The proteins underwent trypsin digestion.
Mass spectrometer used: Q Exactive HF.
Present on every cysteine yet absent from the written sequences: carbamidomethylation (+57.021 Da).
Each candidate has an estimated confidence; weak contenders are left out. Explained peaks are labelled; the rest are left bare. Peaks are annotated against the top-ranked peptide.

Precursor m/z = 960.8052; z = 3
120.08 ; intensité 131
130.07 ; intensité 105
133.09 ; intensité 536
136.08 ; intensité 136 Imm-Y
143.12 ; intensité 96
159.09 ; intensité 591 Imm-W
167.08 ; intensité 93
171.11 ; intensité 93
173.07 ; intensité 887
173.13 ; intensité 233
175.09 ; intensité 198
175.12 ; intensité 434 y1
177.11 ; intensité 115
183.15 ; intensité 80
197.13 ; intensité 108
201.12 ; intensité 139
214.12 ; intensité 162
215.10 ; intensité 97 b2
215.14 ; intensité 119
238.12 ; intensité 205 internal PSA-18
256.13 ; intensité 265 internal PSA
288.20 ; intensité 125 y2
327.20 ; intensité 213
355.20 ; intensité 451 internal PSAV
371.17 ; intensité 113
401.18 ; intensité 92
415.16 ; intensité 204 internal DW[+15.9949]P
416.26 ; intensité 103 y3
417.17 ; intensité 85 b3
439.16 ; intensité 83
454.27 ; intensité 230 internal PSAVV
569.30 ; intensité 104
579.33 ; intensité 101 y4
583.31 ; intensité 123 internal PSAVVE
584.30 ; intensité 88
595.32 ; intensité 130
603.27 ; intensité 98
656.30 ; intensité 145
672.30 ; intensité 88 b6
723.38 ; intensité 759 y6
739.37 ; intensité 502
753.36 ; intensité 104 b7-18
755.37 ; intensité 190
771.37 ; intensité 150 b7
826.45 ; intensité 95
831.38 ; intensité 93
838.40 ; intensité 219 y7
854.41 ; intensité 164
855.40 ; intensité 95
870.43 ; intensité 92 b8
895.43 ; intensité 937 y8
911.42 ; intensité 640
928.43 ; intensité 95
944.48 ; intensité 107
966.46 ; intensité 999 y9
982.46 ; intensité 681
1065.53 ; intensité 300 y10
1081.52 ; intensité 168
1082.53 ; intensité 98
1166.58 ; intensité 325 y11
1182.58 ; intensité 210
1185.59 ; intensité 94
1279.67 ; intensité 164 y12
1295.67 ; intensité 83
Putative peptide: VDW[+15.9949]PSAVVEGGSSGSGLLTVAGDGSYQLR (about even, 55%); VDWP[+15.9949]SAVVEGGSSGSGLLTVAGDGSYQLR (less likely, 15%); other (less likely, 30%)
Neutral mass: 2879.394 Da